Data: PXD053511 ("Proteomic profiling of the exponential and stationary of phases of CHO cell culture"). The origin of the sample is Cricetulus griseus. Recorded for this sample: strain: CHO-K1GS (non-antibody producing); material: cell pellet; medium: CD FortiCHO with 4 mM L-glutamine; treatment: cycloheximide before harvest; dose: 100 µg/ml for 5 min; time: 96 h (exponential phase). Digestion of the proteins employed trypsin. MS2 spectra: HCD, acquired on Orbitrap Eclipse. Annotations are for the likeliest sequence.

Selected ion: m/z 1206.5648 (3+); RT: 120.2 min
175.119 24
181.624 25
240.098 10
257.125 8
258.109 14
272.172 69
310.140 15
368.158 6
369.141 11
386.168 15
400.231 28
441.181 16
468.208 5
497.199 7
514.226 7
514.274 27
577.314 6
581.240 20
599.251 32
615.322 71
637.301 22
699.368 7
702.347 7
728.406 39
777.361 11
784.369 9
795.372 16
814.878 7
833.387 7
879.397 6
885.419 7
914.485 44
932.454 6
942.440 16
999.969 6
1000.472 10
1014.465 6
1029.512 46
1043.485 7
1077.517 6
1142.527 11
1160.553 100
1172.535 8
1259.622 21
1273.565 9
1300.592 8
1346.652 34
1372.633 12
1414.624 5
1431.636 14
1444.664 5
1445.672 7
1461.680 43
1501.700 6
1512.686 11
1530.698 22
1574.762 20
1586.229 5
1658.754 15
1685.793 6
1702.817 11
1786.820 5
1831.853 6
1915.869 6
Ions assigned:
ion	m/z
y1	175.119
y2	272.172
y3	400.231
y4	514.274
y5	615.322
y6	728.406
y7	914.485
y8	1029.512
y9	1160.553
y10	1259.622
y11	1346.652
y12	1461.680
y13	1574.762
y14	1702.817
y15	1831.853
b5	468.208
b6	599.251
b8	795.372
b9	942.440
b10	1043.485
b11	1172.535
b12	1300.592
b13	1431.636
b14	1530.698
b15	1658.754
b16	1786.820
b17	1915.869
y12-NH3	1444.664
y14-NH3	1685.793
y25-NH3 2+	1501.700
b6-H2O	581.240
b8-H2O	777.361
b14-H2O	1512.686
internal-EQ-H2O	240.098
internal-QQ	257.125
internal-EQ	258.109
internal-PPD	310.140
internal-QQE-H2O	368.158
internal-QQE	386.168
internal-PPDM	441.181
internal-QQEQ	514.226
internal-PPDMPV	637.301
internal-PVFTEQ	702.347
y12-NH3 iso1	1445.672
Hits:
1. GTPPDMPVFTEQMVQQEQLDSVMDWLTNQPR [very high, 99%]
Precursor error: +2.5 ppm; Explained intensity: 85%; Cleavages seen: 25 of 30; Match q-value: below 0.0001; Protein match: Nicalin (Ncln, A0A8C2M3W3); Neutral mass: 3616.673 Da